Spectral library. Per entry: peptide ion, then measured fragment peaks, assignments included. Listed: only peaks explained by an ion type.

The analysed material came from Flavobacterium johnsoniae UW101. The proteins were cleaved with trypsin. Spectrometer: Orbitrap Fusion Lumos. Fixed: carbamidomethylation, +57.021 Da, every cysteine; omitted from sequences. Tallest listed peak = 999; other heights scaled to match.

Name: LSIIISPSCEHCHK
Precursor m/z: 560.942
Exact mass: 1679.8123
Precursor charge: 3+
m/e        INTENSITY  Annotation
================================
147.1121   281        y1
157.0964   186        SP-CO internal
173.1277   492        a2
185.0916   376        SP internal
199.1799   572        II-CO internal
201.1228   533        b2
227.1747   358        II internal
296.1962   588        b3-H2O
314.2070   274        b3
479.1864   192        y7++
527.7129   999        y8++
571.2282   638        y9++
581.2609   146        y4
627.7665   210        y10++
684.3143   140        y11++
957.3655   168        y7
1054.4164  683        y8
1141.4475  427        y9
P(correct): 99%

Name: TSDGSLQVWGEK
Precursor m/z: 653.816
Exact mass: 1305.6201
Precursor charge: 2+
m/e        INTENSITY  Annotation
================================
129.1018   250        y1-H2O
130.0858   105        y1-NH3
147.1123   359        y1
161.0916   694        a2
171.0759   207        b2-H2O
189.0866   483        b2
260.0871   177        SDG internal
286.1028   216        b3-H2O
333.1768   441        y3
519.2556   999        y4
618.3244   488        y5
728.3724   97         y6-H2O
729.3551   174        y6-NH3
746.3814   436        y6
859.4644   408        y7
946.4991   219        y8
1003.5184  629        y9
1100.5288  92         y10-H2O
1101.5299  99         y10-H2O M+1
1118.5442  758        y10
1205.5712  145        y11
P(correct): 99%